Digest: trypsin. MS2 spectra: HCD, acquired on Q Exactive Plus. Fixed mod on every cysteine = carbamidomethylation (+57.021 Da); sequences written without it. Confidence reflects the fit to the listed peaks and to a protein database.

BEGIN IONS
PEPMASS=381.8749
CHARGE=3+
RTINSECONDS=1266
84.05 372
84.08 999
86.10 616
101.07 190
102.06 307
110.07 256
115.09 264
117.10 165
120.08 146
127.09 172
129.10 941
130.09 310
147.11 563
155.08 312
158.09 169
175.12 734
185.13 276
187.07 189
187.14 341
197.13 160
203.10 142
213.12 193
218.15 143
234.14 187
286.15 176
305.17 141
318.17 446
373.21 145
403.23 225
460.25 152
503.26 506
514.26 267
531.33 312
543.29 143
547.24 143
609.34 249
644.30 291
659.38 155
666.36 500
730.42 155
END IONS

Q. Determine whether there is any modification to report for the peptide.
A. No modifications to list.

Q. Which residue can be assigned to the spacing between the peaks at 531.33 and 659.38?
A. Observed 128.05, residue mass 128.06, matched to glutamine (Q).

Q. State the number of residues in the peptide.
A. 10 residues.

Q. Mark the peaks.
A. 84.05 = Imm-E-H2O | 84.08 = Imm-K-NH3 | 101.07 = Imm-Q | 102.06 = Imm-E | 158.09 = y1-NH3 | 175.12 = y1 | 286.15 = y2-H2O | 403.23 = y3 | 514.26 = y9-NH3++ | 531.33 = y4 | 659.38 = y5 | 730.42 = y6

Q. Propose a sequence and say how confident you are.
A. VQGEAQKVER
Chance of being right: 99%
Also possible: nothing close